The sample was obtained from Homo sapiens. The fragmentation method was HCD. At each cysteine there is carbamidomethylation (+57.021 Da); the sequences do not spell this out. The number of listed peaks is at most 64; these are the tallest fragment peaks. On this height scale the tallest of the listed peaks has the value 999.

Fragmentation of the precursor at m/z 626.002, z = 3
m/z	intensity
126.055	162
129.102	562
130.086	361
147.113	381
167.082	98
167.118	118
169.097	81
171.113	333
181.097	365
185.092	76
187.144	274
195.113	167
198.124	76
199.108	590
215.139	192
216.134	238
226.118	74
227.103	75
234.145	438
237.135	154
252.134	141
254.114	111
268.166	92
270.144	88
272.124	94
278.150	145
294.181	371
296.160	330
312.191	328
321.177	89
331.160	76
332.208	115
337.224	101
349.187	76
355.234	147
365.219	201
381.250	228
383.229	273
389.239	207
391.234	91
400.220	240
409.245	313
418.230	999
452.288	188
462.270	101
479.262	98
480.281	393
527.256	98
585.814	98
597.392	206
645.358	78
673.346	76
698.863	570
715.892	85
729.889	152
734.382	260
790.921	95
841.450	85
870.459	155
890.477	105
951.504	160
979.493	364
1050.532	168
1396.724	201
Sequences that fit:
  PPTIAPEGSRPQGGLPSSK 99%
Mods: none
Cleavages seen: 11 of 18
Protein: Probable helicase senataxin (SETX, Q7Z333)
Species: Homo sapiens
Residues the ladder does not order: P6-E7, G8-Q12
Peak labels: y4 at 418.23, int PT at 199.11, y14^2 at 698.86, y1-18 at 129.10, y2 at 234.15, b5 at 480.28, y1 at 147.11, int PTI-18 at 294.18, int PT-18 at 181.10, y1-17 at 130.09, int GL at 171.11, b3 at 296.16, int PTI at 312.19, b4 at 409.25, int TI-28 at 187.14, int PTIA at 383.23, y15^2 at 734.38, y4-18 at 400.22, y2-18 at 216.13, a4 at 381.25, y14 at 1396.72, int TI at 215.14, a5 at 452.29, b2 at 195.11, b15^2 at 729.89, b3-18 at 278.15, a2 at 167.12, int PSS-18 at 254.11, b5-18 at 462.27, int PS-18 at 167.08, y12^2 at 585.81, int PEGSR at 527.26, y16^2 at 790.92, int PSS at 272.12, a3 at 268.17, b4-18 at 391.23, y3 at 321.18, y17^2 at 841.45, int AP at 169.10, y7 at 645.36, int PS at 185.09, int PQ-28 at 198.12, b14^2 at 673.35, int PE at 227.10, int PQ at 226.12